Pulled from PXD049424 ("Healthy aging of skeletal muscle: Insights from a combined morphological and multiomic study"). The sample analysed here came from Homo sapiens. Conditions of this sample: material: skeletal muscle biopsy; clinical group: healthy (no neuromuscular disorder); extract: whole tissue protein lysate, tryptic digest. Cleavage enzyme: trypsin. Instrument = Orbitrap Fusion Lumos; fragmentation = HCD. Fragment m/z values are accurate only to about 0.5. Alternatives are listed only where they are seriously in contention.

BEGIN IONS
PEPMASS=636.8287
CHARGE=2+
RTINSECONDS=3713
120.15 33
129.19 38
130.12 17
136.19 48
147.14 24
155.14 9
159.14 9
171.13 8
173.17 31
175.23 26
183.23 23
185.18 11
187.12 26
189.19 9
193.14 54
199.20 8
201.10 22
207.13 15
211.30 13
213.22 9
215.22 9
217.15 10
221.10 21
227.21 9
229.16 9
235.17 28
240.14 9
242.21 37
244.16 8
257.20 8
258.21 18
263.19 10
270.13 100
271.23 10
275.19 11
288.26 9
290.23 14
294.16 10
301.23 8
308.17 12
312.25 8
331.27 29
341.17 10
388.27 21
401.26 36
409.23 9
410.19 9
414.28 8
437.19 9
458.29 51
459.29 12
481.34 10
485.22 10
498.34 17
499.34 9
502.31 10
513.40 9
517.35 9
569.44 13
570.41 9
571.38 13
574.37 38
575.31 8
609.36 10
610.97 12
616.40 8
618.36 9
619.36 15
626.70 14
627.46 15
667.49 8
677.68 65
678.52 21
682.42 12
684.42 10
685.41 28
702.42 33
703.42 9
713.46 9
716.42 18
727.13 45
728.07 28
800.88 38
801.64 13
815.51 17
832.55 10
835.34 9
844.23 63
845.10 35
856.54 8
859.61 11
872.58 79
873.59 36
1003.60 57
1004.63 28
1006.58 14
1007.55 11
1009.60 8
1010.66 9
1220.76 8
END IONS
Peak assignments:
* 147.14 = y1 +K
* 275.19 = y2 +Q
* 388.27 = y3 +I
* 517.35 = y4 +E
* 574.37 = y5 +G
* 702.42 = y6 +Q
* 815.51 = y7 +I
* 872.58 = y8 +G
* 1003.60 = y9 +M
* 502.31 = y9^2
* 270.13 = b3 +(fo)-GAI
* 401.26 = b4 +M
* 458.29 = b5 +G
* 571.38 = b6 +I
* 257.20 = y2-H2O
* 258.21 = y2-NH3
* 684.42 = y6-H2O
* 685.41 = y6-NH3
* 682.42 = b7-NH3
* 242.21 = a3
* 129.19 = a2 or y1-H2O
* 459.29 = b5 iso1
* 575.31 = y5 iso1
* 703.42 = y6 iso1
* 873.59 = y8 iso1
* 1004.63 = y9 iso1
Match: (fo)-GAIMGIQGEIQK (prob. 90%)
PTMs: formylation on the N-terminus
Error: -9.0 ppm
Bond coverage: 9 of 11
Protein: Alpha-actinin-3 (ACTN3, Q08043)
Organism: Homo sapiens
Order not fixed by the main ion series: G1-I3